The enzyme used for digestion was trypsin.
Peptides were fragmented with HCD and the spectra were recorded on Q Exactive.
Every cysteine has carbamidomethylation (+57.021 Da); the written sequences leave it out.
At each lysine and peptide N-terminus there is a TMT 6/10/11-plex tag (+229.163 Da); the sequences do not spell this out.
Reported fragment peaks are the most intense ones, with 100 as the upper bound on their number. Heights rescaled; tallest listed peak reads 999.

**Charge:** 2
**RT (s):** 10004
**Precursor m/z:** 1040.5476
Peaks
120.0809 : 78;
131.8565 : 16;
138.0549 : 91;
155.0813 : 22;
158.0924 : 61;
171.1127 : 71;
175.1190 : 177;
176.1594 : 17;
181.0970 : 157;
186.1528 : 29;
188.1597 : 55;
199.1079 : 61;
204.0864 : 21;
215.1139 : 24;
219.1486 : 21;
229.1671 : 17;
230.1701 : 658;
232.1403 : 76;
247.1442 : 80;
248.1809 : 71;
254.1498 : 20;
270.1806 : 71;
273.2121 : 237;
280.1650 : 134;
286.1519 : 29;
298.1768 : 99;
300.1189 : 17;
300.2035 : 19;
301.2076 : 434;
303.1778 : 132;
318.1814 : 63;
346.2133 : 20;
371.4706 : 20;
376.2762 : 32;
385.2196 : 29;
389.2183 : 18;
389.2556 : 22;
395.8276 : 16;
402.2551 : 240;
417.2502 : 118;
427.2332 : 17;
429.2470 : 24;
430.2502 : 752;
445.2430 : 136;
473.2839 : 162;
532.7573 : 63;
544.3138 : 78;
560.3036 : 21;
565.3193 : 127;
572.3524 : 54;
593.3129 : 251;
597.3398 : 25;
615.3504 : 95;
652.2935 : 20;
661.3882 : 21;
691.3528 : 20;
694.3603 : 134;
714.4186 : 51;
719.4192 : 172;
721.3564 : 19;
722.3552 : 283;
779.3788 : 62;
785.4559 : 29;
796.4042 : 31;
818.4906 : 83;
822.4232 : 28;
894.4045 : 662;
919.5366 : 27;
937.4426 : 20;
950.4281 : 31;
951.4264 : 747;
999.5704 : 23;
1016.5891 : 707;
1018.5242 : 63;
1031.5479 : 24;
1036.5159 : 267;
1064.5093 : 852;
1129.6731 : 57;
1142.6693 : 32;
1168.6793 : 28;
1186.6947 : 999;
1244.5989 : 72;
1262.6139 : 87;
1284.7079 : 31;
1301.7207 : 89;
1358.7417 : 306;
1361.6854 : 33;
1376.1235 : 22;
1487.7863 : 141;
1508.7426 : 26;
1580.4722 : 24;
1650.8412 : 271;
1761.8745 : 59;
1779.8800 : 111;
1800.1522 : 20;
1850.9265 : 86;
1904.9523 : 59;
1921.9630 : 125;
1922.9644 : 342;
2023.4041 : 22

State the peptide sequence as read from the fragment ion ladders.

The precursor ion at m/z 1040.5476 carries charge 2+, so its neutral mass is 2079.081 Da.

Take water plus a proton (19.018) as the start and read the y series from the C-terminus:
y1 175.1190: +156.1012 = R
y2 232.1403: +57.0213 = G
y3 303.1778: +71.0375 = A
y5 473.2839: +170.1061 = perhaps A + V, or G + L/I (order unknown)
y6 572.3524: +99.0685 = V
y7 719.4192: +147.0668 = F
y8 818.4906: +99.0714 = V
y9 919.5366: +101.0460 = T
y10 1016.5891: +97.0525 = P
y11 1129.6731: +113.0840 = L/I
y12 1186.6947: +57.0216 = G
y13 1301.7207: +115.0260 = D
y14 1358.7417: +57.0210 = G
y15 1487.7863: +129.0446 = E
y16 1650.8412: +163.0549 = Y
y17 1779.8800: +129.0388 = E
MH+ - last y ion: 300.21 = A with the terminal +229.16

The b-ion series, read from the N-terminus, with a start of 1.007 (one proton):
b1 301.2076: +300.2003 = A with the terminal +229.16
b2 430.2502: +129.0426 = E
b3 593.3129: +163.0627 = Y
b4 722.3552: +129.0423 = E
b5 779.3788: +57.0236 = G
b6 894.4045: +115.0257 = D
b7 951.4264: +57.0219 = G
b8 1064.5093: +113.0829 = L/I
b10 1262.6139: +198.1046 = perhaps P + T (order unknown)
b11 1361.6854: +99.0715 = V
b12 1508.7426: +147.0572 = F

So far the sequence reads AEYEGDGLPTVFV<170.1061>AGR, with masses in place of the unread parts. Leu and Ile weigh the same, so both are written L.

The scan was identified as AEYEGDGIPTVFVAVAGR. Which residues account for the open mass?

AV accounts for the 170.1061 gap (calc. 170.106).
Peptide mass: 2079.084 Da (calculated).

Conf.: very high, 99%
Annotated peaks: 175.1190: y1; 232.1403: y2; 303.1778: y3; 473.2839: y5; 572.3524: y6; 719.4192: y7; 818.4906: y8; 919.5366: y9; 1016.5891: y10; 1129.6731: y11; 1186.6947: y12; 1301.7207: y13; 1358.7417: y14; 1487.7863: y15; 1650.8412: y16; 1779.8800: y17; 301.2076: b1; 430.2502: b2; 593.3129: b3; 722.3552: b4; 779.3788: b5; 894.4045: b6; 951.4264: b7; 1064.5093: b8; 1262.6139: b10; 1361.6854: b11; 1508.7426: b12; 158.0924: y1-NH3; 215.1139: y2-NH3; 286.1519: y3-NH3; 385.2196: y4-NH3; 999.5704: y10-NH3; 1168.6793: y12-H2O; 1761.8745: y17-H2O; 1244.5989: b10-H2O; 273.2121: a1; 402.2551: a2; 565.3193: a3; 694.3603: a4; 1036.5159: a8; 1031.5479: prec-H2O++; 171.1127: int. GI; 181.0970: int. PT-H2O; 199.1079: int. PT; 219.1486: int. VF-CO; 247.1442: int. VF; 270.1806: int. VAV; 280.1650: int. PTV-H2O; 298.1768: int. PTV; 318.1814: int. FVA; 346.2133: int. VFV; 417.2502: int. VFVA; 445.2430: int. PTVF; 544.3138: int. PTVFV; 615.3504: int. PTVFVA; 120.0809: immonium F; 230.1701: whole tag